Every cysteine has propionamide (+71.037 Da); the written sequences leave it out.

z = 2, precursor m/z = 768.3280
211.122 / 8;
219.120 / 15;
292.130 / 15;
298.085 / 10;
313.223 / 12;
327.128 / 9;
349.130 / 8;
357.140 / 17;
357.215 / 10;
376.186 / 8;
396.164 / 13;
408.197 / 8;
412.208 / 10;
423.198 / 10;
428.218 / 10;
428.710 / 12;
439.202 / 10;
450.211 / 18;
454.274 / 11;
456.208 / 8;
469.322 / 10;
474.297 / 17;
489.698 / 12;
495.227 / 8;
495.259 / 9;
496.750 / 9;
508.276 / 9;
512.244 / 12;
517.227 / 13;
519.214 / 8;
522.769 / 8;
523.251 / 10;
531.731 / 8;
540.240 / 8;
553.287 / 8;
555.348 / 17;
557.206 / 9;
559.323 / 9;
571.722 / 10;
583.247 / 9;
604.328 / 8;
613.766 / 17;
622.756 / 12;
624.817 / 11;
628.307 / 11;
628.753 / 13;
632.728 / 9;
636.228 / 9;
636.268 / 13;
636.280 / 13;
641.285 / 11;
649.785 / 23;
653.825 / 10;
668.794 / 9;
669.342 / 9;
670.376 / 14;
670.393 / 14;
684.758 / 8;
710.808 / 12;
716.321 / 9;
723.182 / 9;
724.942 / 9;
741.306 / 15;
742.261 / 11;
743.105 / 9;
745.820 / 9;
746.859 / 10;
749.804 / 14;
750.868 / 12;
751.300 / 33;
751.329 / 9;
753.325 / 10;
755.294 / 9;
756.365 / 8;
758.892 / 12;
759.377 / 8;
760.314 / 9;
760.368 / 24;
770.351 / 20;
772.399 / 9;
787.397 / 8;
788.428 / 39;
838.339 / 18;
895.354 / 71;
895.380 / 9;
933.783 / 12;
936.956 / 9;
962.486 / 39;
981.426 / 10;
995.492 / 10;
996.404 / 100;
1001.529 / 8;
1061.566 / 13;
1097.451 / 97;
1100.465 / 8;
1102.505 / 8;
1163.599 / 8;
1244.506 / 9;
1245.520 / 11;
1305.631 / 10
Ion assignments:
- b(3), 292.130
- b(4), 439.202
- y(3), 450.211
- y(9)-18(2+), 489.698
- a(5), 512.244
- b(5), 540.240
- y(11)-18(2+), 613.766
- y(11)(2+), 622.756
- y(5), 636.280
- b(6), 641.285
- y(6), 751.300
- y(7), 838.339
- y(8), 895.354
- y(9), 996.404
- y(10), 1097.451
- y(11), 1244.506
- y(11)+i, 1245.520
Best hit: GYAFTTGSDDATCR (0.99)
Modifications: only the fixed ones
Formula: C63H94N18O25S
Calculated mass: 1534.6358 Da
Precursor mass error: +3.7 ppm
Share of listed intensity explained: 33%
Organism: Homo sapiens
Precursor neutral mass: 1534.641 Da
Peptide ends: one end was not made by the enzyme
Residues whose order the peaks leave open: G1-A3, D10-A11, T12-R14

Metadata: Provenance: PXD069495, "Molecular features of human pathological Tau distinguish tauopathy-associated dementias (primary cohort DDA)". Source organism: Homo sapiens. Sample details: material: cerebral cortex; clinical group: chronic traumatic encephalopathy; extract: sarkosyl-insoluble fraction. Proteolysis was carried out with trypsin. MS used: timsTOF Pro.